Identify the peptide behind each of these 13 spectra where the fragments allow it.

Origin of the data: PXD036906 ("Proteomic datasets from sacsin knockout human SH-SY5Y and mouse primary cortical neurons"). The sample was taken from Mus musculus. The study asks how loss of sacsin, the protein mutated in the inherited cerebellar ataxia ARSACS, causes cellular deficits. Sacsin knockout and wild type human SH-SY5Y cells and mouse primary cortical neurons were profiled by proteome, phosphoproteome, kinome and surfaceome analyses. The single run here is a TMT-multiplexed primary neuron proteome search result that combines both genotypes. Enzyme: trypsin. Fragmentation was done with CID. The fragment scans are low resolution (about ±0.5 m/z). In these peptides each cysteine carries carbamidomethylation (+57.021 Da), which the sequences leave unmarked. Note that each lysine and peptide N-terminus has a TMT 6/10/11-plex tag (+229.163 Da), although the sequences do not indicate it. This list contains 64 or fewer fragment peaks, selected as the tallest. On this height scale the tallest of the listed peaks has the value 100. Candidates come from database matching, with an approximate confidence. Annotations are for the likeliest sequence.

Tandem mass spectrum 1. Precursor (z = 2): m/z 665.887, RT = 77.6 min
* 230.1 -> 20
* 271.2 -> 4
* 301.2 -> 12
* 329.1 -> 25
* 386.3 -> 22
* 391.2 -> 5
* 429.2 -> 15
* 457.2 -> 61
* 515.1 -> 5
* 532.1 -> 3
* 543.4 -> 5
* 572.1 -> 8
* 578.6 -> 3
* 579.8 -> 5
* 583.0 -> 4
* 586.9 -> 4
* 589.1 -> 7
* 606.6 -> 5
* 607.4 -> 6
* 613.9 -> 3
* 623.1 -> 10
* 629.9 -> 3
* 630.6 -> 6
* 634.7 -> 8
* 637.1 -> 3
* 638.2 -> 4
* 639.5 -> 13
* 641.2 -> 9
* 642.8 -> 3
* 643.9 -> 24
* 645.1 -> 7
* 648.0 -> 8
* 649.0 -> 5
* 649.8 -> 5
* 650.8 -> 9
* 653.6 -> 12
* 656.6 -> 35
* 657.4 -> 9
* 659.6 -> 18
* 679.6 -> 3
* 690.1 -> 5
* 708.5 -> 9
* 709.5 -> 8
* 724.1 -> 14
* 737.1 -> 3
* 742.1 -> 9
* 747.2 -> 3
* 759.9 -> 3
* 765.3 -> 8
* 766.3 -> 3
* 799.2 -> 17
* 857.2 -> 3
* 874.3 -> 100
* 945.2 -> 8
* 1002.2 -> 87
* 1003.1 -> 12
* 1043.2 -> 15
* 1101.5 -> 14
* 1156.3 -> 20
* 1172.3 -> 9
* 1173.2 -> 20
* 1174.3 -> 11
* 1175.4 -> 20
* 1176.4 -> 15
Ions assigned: 532.1: y4+, 589.1: y5+ +G, 690.1: y6+ +T, 874.3: y8+ +PS, 945.2: y9+ +A, 1002.2: y10+ +G, 329.1: b1+ +V, 386.3: b2+ +G, 457.2: b3+ +A, 641.2: b5+ +PS, 742.1: b6+ +T, 799.2: b7+ +G, 1043.2: b9+ +PF, 1156.3: b10+ +L, 515.1: y4-NH3+, 572.1: y5-NH3+, 857.2: y8-NH3+, 623.1: b5-H2O+, 724.1: b6-H2O+, 656.6: precursor-H2O++, 1003.1: y10+ M+1
Peptide call: VGAPSTGPFLR
ID confidence: 0.99
Mods: only the fixed ones; Explained intensity: 57%; Source protein: Protein KIBRA (Wwc1, Q5SXA9); Species: Mus musculus; Residues the ladder does not order: P4-S5, P8-F9

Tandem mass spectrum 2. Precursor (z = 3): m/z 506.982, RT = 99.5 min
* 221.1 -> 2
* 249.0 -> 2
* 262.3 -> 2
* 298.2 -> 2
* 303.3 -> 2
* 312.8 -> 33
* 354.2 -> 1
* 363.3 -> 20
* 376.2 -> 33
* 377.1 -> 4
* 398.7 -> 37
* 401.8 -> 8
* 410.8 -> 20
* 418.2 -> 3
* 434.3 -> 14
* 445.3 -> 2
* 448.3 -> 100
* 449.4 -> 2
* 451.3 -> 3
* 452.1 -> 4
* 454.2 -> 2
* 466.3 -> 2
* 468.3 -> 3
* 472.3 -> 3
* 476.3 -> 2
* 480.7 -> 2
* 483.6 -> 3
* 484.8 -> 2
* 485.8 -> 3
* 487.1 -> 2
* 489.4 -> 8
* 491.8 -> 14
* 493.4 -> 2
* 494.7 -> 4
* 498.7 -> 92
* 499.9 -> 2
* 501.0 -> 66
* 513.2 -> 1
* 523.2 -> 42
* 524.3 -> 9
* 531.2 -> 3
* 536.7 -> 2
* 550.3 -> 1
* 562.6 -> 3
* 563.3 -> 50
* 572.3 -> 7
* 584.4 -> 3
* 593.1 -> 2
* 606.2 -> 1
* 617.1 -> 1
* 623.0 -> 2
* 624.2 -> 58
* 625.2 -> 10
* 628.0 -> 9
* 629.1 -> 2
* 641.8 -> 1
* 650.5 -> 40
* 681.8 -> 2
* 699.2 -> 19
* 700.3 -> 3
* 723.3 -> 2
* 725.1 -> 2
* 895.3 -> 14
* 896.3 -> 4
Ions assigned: 376.2: y1+ +K, 523.2: y2+ +F, 624.2: y3+ +T, 312.8: y3++, 410.8: y5++ +PV, 468.3: y6++ +D, 584.4: b4+, 699.2: b5+ +D, 398.7: b6++ +P, 895.3: b7+ +V, 448.3: b7++, 498.7: b8++ +T, 572.3: b9++ +F, 401.8: y5-H2O++, 563.3: b9-H2O++, 501.0: precursor-H2O+++, 377.1: y1+ M+1, 524.3: y2+ M+1, 625.2: y3+ M+1, 700.3: b5+ M+1, 896.3: b7+ M+1
Peptide call: AIVADPVTFK
ID confidence: 0.99
Mods: only the fixed ones; Explained intensity: 77%; Residues the ladder does not order: A1-A4

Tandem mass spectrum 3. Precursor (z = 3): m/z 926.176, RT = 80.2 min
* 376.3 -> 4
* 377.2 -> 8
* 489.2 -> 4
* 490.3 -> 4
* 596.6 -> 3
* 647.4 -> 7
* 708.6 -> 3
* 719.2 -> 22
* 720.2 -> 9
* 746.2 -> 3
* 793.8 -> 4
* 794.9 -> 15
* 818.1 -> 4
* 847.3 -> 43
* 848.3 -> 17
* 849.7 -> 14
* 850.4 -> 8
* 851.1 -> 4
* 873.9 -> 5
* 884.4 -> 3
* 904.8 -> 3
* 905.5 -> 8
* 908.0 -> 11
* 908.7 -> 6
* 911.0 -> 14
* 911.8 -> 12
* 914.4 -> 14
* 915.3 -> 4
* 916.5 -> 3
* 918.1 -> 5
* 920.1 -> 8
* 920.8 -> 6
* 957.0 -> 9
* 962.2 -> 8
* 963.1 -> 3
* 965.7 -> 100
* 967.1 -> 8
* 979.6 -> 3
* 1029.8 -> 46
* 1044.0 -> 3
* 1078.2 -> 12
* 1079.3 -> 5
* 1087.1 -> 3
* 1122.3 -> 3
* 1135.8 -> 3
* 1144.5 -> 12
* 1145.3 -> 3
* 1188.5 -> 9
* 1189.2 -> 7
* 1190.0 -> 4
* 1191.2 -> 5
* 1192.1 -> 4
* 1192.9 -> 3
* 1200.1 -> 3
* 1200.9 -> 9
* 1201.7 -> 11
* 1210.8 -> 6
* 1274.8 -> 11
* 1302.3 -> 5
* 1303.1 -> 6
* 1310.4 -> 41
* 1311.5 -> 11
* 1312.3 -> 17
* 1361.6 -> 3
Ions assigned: 489.2: y2+ +LK, 847.3: y6+, 1188.5: y9+ +PED, 849.7: y14++, 914.4: y15++ +E, 1029.8: y17++ +TE, 1087.1: y18++ +D, 377.2: b1+ +F, 490.3: b2+ +L, 719.2: b4+ +ND, 1078.2: b7+ +TEE, 1361.6: b10+ +LAV, 794.9: b12++ +AR, 908.0: b14++ +PE, 965.7: b15++ +D, 1144.5: b19++, 905.5: y15-H2O++, 1200.9: b20++ or y20++, 720.2: b4+ M+1, 848.3: y6+ M+1, 1079.3: b7+ M+1
Peptide call: FLNDTEELAVARPEDTVGTLK
ID confidence: 0.99
Mods: only the fixed ones; Explained intensity: 56%; Source protein: Transmembrane and ubiquitin-like domain-containing protein 2 (Tmub2, Q3V209); Species: Mus musculus; Residues the ladder does not order: T5-E6, L8-V10, A11-R12, P13-E14, T16-T19, L20-K21

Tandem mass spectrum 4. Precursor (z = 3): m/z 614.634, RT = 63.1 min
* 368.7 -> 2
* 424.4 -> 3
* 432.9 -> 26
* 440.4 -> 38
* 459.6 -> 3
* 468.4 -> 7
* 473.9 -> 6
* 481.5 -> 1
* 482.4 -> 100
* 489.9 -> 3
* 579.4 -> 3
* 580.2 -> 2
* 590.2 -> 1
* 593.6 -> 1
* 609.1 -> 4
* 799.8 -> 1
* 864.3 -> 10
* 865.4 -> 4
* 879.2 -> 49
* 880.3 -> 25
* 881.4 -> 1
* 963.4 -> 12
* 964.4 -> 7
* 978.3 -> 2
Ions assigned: 879.2: y7+, 440.4: y7++, 978.3: y8+ +V, 489.9: y8++, 864.3: b5+, 432.9: b5++, 963.4: b6+ +V, 482.4: b6++, 865.4: b5+ M+1, 880.3: y7+ M+1, 964.4: b6+ M+1
Peptide call: TQYNQVPSEDFER
ID confidence: 0.90
Mods: only the fixed ones; Explained intensity: 88%; Source protein: Coxsackievirus and adenovirus receptor homolog (Cxadr, P97792); Species: Mus musculus; Residues the ladder does not order: T1-Q5, P7-R13

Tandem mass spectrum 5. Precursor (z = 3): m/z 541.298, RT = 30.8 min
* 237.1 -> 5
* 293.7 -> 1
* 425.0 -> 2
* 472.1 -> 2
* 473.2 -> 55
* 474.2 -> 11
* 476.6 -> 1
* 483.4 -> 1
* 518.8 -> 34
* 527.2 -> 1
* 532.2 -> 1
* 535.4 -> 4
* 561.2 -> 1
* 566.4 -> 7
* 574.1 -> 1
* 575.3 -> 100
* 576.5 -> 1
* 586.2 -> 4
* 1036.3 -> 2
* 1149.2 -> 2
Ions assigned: 473.2: y2+ +PK, 237.1: y2++, 586.2: y3+ +L, 1036.3: b9+, 518.8: b9++, 1149.2: b10+ +L, 575.3: b10++, 535.4: precursor-H2O+++, 474.2: y2+ M+1
Peptide call: SSDTGSSNALPK
ID confidence: 0.85
Not ruled out: CM[Oxidation]NVTNALPK 0.05
More than one sequence is compatible with the scan.
Mods: only the fixed ones; Explained intensity: 91%; Source protein: Swi5-dependent recombination DNA repair protein 1 homolog (Sfr1, Q8BP27); Species: Mus musculus; Residues the ladder does not order: S1-A9, P11-K12

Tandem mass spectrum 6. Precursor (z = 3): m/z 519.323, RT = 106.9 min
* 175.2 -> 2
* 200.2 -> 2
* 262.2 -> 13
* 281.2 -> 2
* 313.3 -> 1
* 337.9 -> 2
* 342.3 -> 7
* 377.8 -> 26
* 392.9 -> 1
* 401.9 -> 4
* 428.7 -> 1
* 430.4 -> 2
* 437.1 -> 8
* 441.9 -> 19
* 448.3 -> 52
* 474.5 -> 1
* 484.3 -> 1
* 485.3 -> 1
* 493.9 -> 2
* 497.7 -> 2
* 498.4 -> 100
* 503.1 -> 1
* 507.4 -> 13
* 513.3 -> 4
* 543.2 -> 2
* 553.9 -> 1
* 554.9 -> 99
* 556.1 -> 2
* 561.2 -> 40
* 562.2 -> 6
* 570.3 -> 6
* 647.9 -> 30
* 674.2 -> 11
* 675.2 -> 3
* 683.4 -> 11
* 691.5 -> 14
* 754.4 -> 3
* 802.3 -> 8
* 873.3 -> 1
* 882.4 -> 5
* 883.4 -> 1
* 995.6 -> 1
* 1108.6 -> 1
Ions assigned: 262.2: y2+ +SR, 448.3: y3+ +W, 561.2: y4+ +I, 281.2: y4++, 674.2: y5+ +L, 337.9: y5++, 802.3: y6+ +Q, 401.9: y6++, 437.1: y7++ +A, 570.3: b4+, 683.4: b5+ +L, 342.3: b5++, 754.4: b6+ +A, 377.8: b6++, 882.4: b7+ +Q, 441.9: b7++, 995.6: b8+ +L, 498.4: b8++, 1108.6: b9+ +I, 554.9: b9++, 647.9: b10++ +W, 691.5: b11++ +S, 513.3: precursor-H2O+++, 562.2: y4+ M+1, 675.2: y5+ M+1, 883.4: b7+ M+1
Peptide call: ALGVLAQLIWSR
ID confidence: 0.99
Mods: only the fixed ones; Explained intensity: 93%; Source protein: Citrate synthase, mitochondrial (Cs, Q9CZU6); Species: Mus musculus; Residues the ladder does not order: A1-V4

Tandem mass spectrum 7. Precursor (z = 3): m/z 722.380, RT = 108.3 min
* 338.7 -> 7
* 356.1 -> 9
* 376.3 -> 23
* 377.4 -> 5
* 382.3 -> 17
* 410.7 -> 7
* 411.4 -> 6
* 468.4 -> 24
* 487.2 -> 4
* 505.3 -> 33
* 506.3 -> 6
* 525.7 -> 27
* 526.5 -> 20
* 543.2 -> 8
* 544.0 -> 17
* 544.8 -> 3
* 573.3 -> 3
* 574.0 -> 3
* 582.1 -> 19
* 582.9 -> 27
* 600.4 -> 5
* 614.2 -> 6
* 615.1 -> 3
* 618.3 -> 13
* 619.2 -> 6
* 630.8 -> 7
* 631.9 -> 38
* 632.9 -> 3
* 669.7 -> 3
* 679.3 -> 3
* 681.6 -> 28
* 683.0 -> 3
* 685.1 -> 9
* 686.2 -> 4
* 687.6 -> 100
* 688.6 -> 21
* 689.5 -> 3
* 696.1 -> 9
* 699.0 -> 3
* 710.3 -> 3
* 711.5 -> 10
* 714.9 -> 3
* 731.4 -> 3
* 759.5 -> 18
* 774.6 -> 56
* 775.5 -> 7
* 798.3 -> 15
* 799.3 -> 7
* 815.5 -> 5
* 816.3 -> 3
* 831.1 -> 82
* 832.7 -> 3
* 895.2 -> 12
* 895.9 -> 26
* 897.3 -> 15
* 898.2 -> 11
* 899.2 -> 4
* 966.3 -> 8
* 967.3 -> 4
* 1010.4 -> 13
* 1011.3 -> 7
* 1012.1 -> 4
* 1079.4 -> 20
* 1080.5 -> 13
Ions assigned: 376.3: y1+ +K, 505.3: y2+ +E, 618.3: y3+ +L, 731.4: y4+ +I, 544.0: y7++ +PEE, 966.3: b6+, 1079.4: b7+ +L, 774.6: b11++, 831.1: b12++ +L, 487.2: y2-H2O+, 377.4: y1+ M+1, 506.3: y2+ M+1, 619.2: y3+ M+1, 967.3: b6+ M+1, 1080.5: b7+ M+1
Peptide call: EAEDYELPEEILEK
ID confidence: 0.90
Mods: only the fixed ones; Explained intensity: 33%; Source protein: Disks large-associated protein 3 (Dlgap3, Q6PFD5); Species: Mus musculus; Residues the ladder does not order: E1-E6, P8-E10

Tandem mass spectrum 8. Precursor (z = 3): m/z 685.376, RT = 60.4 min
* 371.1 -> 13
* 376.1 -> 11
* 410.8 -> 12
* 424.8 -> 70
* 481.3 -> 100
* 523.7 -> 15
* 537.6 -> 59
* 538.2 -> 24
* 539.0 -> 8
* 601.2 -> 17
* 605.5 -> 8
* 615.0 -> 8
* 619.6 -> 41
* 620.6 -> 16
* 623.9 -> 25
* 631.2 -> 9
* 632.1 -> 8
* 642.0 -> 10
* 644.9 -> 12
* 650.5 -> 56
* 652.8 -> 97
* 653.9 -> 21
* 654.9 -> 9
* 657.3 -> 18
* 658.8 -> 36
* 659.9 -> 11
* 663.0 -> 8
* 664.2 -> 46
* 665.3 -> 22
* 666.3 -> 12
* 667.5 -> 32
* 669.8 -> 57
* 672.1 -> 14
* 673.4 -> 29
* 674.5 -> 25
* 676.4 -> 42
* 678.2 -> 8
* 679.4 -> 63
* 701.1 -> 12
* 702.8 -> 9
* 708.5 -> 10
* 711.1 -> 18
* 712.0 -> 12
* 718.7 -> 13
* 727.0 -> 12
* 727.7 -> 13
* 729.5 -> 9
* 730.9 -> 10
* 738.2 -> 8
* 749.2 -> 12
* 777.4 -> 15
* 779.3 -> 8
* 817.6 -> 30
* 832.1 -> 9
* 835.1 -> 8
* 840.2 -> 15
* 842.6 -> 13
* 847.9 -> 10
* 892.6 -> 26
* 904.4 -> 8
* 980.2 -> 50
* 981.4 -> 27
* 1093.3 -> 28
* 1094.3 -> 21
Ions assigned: 371.1: y3+ +PVR, 601.2: y5+ +TE, 980.2: y8+ +YSE, 1093.3: y9+ +I, 672.1: y11++ +HL, 711.1: b5+, 424.8: b6++ +H, 481.3: b7++ +L, 537.6: b8++ +I, 619.6: b9++ +Y, 842.6: b13++, 679.4: precursor-H2O+++, 1094.3: y9+ M+1
Peptide call: LPVGDHLIYSETEPVR
ID confidence: 0.99
Mods: only the fixed ones; Explained intensity: 34%; Source protein: Protein FAM13C (Fam13c, Q9DBR2); Species: Mus musculus; Residues the ladder does not order: L1-D5, S10-E11, T12-E13, P14-R16

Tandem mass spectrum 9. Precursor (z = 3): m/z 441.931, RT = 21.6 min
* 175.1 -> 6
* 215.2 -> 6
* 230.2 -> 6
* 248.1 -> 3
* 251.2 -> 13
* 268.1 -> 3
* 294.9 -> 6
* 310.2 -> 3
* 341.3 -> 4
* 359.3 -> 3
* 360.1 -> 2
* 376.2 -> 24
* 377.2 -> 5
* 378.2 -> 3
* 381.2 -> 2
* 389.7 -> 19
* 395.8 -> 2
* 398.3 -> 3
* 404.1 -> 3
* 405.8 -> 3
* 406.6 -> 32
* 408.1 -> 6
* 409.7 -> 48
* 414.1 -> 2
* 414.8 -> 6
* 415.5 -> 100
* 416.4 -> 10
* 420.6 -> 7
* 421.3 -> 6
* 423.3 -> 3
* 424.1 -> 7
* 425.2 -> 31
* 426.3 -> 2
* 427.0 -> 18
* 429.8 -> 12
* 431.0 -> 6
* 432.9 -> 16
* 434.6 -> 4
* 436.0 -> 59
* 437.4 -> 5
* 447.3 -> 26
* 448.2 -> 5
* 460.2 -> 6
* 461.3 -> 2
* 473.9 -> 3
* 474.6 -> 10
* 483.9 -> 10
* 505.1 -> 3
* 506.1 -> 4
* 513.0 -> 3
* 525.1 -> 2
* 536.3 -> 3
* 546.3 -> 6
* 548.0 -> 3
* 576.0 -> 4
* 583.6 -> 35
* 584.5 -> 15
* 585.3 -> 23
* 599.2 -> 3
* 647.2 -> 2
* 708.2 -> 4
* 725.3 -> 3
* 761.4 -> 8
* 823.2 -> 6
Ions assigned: 376.2: y1+ +K, 447.3: y2+ +A, 546.3: y3+ +V, 251.2: b2++ +RD, 389.7: b4++ +YN, 474.6: b6++ +VA, 436.0: precursor-H2O+++, 377.2: y1+ M+1, 448.2: y2+ M+1
Peptide call: RDYNVAK
ID confidence: 0.85
Mods: only the fixed ones; Explained intensity: 24%; Residues the ladder does not order: R1-D2, Y3-N4

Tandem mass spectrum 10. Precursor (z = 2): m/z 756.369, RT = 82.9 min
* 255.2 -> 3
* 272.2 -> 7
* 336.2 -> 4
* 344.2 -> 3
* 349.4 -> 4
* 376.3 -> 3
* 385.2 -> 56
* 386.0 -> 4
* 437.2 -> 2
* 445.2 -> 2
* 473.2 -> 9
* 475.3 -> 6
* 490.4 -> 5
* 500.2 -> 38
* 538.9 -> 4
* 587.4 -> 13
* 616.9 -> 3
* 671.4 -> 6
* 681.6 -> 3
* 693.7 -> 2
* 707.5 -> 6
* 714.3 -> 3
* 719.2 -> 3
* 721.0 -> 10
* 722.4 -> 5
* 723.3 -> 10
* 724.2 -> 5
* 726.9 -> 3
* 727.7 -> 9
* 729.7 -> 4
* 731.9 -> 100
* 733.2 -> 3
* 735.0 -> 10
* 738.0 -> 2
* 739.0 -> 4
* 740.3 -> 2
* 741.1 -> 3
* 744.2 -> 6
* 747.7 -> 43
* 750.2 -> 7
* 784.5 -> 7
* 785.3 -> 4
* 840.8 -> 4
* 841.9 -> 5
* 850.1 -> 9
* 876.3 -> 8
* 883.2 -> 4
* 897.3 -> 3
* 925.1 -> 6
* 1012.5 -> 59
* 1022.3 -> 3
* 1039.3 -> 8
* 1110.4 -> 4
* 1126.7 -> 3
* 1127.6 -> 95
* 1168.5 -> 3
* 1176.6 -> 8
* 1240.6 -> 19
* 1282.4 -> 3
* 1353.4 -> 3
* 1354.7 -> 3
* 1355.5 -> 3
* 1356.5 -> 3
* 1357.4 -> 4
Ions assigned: 272.2: y2+ +PR, 385.2: y3+ +I, 500.2: y4+ +D, 1168.5: y9+, 344.2: b1+ +N, 473.2: b2+ +E, 587.4: b3+ +N, 750.2: b4+ +Y, 1012.5: b6+ +FD, 1127.6: b7+ +D, 1240.6: b8+ +I, 255.2: y2-NH3+, 1110.4: b7-NH3+, 445.2: a2+, 722.4: a4+, 747.7: precursor-H2O++
Peptide call: NENYFDDIPR
ID confidence: 0.99
Mods: only the fixed ones; Explained intensity: 53%; Source protein: Ankyrin repeat and sterile alpha motif domain-containing protein 1B (Anks1b, Q8BIZ1); Species: Mus musculus; Residues the ladder does not order: F5-D6, P9-R10

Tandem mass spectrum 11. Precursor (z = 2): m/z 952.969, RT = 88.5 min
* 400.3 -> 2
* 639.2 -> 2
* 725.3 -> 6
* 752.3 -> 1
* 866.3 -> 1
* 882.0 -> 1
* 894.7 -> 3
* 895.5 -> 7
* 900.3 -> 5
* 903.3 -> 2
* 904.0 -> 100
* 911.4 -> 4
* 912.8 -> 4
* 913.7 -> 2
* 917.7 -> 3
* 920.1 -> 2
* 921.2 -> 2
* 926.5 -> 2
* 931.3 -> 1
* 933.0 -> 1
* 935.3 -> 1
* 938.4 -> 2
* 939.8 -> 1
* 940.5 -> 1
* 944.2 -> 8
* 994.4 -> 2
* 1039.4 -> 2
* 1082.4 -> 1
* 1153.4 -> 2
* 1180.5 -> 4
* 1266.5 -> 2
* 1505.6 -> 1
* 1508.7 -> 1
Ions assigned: 725.3: y7+, 911.4: y9+ +GE, 1039.4: y11+ +GA, 1266.5: y13+ +LN, 639.2: b3+ +S[Phospho]LE, 752.3: b4+ +L, 866.3: b5+ +N, 994.4: b7+ +GA, 1180.5: b9+ +GE, 1505.6: b12+ +PVE, 1082.4: b9-H3PO4+, 895.5: a6+, 904.0: precursor-H3PO4++
Peptide call: S[Phospho]LELNGAGEPVEGAPR
ID confidence: 0.90
Mods: phosphorylation on S1; Explained intensity: 74%; Source protein: Striatin-4 (Strn4, P58404); Species: Mus musculus; Residues the ladder does not order: S1-E3, G6-A7, G8-E9, P10-E12, G13-R16

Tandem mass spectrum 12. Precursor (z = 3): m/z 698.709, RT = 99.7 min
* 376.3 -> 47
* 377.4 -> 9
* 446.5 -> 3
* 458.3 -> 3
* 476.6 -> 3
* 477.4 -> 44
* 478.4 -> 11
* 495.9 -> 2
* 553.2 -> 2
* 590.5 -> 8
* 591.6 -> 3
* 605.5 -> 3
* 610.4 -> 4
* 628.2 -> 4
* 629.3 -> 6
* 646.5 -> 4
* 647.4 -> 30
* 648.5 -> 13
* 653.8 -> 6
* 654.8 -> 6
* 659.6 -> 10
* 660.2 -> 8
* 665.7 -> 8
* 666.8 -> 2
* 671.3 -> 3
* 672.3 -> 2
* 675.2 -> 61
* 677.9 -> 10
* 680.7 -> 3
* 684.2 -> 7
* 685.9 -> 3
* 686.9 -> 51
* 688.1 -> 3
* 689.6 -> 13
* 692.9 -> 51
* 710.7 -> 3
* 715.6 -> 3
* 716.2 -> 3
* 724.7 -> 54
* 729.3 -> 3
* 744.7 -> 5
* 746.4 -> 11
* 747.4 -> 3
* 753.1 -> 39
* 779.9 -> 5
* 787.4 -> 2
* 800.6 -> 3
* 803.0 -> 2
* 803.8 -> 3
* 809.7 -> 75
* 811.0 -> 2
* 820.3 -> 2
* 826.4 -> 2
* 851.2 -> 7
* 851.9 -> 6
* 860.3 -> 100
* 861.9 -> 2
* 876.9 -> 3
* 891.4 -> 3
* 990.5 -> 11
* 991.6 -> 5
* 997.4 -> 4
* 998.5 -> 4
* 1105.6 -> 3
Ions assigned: 376.3: y1+ +K, 477.4: y2+ +T, 590.5: y3+ +L, 647.4: y4+ +G, 746.4: y5+ +V, 820.3: b5+, 891.4: b6+ +A, 990.5: b7+ +V, 1105.6: b8+ +D, 675.2: b10++ +NE, 724.7: b11++ +V, 753.1: b12++ +G, 809.7: b13++ +L, 860.3: b14++ +T, 692.9: precursor-H2O+++, 377.4: y1+ M+1, 478.4: y2+ M+1, 591.6: y3+ M+1, 648.5: y4+ M+1, 747.4: y5+ M+1, 991.6: b7+ M+1
Peptide call: EADFQAVDNEVGLTK
ID confidence: 0.99
Mods: only the fixed ones; Explained intensity: 71%; Source protein: STE20-like serine/threonine-protein kinase (Slk, O54988); Species: Mus musculus; Residues the ladder does not order: E1-Q5, N9-E10

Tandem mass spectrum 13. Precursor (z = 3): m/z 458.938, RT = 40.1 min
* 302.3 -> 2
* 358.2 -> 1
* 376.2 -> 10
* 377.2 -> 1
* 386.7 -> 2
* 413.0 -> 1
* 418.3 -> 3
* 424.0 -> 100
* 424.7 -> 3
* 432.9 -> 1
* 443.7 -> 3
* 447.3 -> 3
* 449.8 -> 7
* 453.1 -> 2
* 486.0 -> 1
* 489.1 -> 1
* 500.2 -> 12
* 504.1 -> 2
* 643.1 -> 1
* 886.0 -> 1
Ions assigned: 376.2: y1+ +K, 643.1: b4+, 386.7: b5++ +E, 443.7: b6++ +N, 500.2: b7++ +I, 453.1: precursor-H2O+++, 377.2: y1+ M+1
Peptide call: NEAVENIK
ID confidence: 0.55
Not ruled out: NGELENIK 0.30
More than one sequence is compatible with the scan.